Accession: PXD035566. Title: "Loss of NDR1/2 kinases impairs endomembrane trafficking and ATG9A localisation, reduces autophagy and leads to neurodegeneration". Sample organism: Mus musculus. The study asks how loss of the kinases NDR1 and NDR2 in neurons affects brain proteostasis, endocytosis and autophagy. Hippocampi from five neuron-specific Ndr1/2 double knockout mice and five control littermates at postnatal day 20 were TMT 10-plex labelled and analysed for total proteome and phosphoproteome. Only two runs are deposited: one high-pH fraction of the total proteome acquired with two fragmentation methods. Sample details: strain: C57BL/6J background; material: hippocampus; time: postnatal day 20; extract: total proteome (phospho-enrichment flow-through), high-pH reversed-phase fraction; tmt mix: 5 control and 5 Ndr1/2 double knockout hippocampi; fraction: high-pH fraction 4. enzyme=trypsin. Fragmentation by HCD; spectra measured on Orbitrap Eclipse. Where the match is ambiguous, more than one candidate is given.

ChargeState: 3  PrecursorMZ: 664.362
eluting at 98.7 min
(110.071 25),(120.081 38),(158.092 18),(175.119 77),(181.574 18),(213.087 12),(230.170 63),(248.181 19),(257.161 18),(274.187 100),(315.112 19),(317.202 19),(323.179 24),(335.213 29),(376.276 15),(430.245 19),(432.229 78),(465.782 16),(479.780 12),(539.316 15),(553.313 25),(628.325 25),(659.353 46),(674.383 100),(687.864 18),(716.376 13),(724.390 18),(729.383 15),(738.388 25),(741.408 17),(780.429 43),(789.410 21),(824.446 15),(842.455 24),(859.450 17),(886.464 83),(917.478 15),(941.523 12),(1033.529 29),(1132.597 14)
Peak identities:
mz,ion
175.12,y1
274.19,y2
674.38,y6
789.41,y7
886.46,y8
1033.53,y9
1132.60,y10
780.43,y14^2+
317.20,b1
432.23,b2
323.18,b4^2+
430.25,b6^2+
479.78,b7^2+
553.31,b8^2+
659.35,b10^2+
687.86,b11^2+
738.39,b12^2+
859.45,b14^2+
158.09,y1-17
257.16,y2-17
628.33,b4-17
741.41,b5-17
842.46,b6-17
941.52,b7-17
729.38,b12-18^2+
213.09,int(PD)
120.08,Imm-F
230.17,tag ion
Candidate peptides:
1) [TMT6plex]-SN[Deamidated]GRLTVFPDGTLEVR	99%
PTMs: a TMT 6/10/11-plex tag on the N-terminus and deamidation on N2
Chemical formula: C84[13C]4H144N23[15N]O28
Matched intensity: 82%
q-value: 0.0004
Organism: Mus musculus
Observed mass: 1990.064 Da